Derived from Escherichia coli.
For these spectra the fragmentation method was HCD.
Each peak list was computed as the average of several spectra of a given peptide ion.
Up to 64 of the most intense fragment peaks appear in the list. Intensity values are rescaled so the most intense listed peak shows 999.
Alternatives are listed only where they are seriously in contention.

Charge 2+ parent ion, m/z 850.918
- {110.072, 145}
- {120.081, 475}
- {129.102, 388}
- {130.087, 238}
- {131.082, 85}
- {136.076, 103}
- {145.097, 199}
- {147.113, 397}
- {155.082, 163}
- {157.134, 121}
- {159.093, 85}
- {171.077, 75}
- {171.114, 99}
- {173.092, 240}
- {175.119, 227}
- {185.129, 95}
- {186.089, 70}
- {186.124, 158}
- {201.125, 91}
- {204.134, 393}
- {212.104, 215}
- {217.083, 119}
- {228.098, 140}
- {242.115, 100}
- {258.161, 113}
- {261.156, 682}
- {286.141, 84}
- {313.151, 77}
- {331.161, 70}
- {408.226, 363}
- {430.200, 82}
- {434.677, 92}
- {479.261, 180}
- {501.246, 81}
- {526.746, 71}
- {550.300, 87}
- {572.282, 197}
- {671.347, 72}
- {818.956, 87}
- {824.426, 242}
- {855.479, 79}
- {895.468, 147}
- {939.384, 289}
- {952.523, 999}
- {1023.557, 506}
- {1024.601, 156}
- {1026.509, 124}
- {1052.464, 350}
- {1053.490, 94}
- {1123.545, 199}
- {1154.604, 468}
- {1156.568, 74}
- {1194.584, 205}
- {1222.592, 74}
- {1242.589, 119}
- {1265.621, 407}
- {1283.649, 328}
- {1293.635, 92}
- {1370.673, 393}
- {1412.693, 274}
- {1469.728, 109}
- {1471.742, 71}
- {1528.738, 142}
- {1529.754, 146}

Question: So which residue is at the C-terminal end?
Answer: K = lysine.

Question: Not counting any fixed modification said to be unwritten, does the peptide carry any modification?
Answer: Yes, the peptide carries a sodium ion in place of a proton on the C-terminus.

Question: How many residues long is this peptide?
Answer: It has 18 residues.

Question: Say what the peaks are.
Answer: [(120.081, "immonium F"), (145.097, "a(2)"), (155.082, "b(2)-H2O"), (157.134, "AL-CO internal"), (171.114, "VA internal"), (173.092, "b(2)"), (185.129, "AL internal"), (212.104, "b(3)-H2O"), (217.083, "SE internal"), (313.151, "b(4)-H2O"), (331.161, "b(4)"), (430.200, "y(4)"), (501.246, "y(5)"), (572.282, "y(6)"), (671.347, "y(7)"), (855.479, "y(9)"), (952.523, "y(10)"), (1023.557, "y(11)"), (1154.604, "y(12)"), (1265.621, "y(13)-H2O"), (1283.649, "y(13)"), (1370.673, "y(14)"), (1471.742, "y(15)"), (1528.738, "y(16)"), (1529.754, "y(16) iso1")]

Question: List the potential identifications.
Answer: ATGTSEMAPALVAAFGGK with a sodium ion in place of a proton (+21.982 Da) (unlocalised)
Assignment confidence: 0.99

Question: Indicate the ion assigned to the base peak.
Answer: m/z: 952.523 | Ion: y(10) | Description: the last 10 residues (PALVAAFGGK), charge 1+

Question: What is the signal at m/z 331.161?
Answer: At m/z 331.161 the ion is b(4), which denotes the first 4 residues (ATGT), charge 1+.

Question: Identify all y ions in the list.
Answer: y4, y5, y6, y7, y9, y10, y11, y12, y13, y14, y15 and y16.

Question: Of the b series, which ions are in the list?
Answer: b2 and b4.